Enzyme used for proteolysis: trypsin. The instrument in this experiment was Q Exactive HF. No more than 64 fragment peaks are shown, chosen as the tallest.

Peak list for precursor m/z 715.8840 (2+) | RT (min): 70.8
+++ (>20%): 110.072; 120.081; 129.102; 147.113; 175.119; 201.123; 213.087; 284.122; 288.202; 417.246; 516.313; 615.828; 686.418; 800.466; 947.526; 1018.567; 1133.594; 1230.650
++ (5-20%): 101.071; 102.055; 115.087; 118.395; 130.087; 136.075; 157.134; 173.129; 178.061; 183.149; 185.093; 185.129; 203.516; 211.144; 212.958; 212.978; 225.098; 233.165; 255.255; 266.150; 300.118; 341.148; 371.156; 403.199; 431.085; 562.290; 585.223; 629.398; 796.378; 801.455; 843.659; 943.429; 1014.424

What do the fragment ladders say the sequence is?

The precursor appears at m/z 715.8840 with charge 2+; its neutral mass is 1429.753 Da.

y ladder as read from the C-terminus, with water plus a proton (19.018) as the base:
y1 175.119: +156.101 = R
y2 288.202: +113.083 = L/I
y3 417.246: +129.044 = E
y4 516.313: +99.067 = V
y5 629.398: +113.085 = L/I
y6 686.418: +57.020 = G
y7 800.466: +114.048 = N
y8 947.526: +147.060 = F
y9 1018.567: +71.041 = A
y10 1133.594: +115.027 = D
y11 1230.650: +97.056 = P
MH+ exceeds the last y ion by 200.11, corresponding to possibly L/I + S, or T + V

Putting the steps together: <gap 200.11>PDAFNGLVELR. This is not a full sequence. Mass does not tell L from I, so L stands for either.

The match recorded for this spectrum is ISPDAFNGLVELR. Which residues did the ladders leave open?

200.11: IS, 200.116 by calculation
Total: 1429.757 Da calculated, 1429.753 Da from the precursor.

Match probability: 99%
Assignments:
102.06 imm E
120.08 imm F
173.13 a2
175.12 y1
185.09 int SP
201.12 b2
213.09 int PD
284.12 int PDA
288.20 y2
300.12 int SPD
371.16 int SPDA
417.25 y3
516.31 y4
615.83 y11^2+
629.40 y5
686.42 y6
800.47 y7
947.53 y8
1018.57 y9
1133.59 y10
1230.65 y11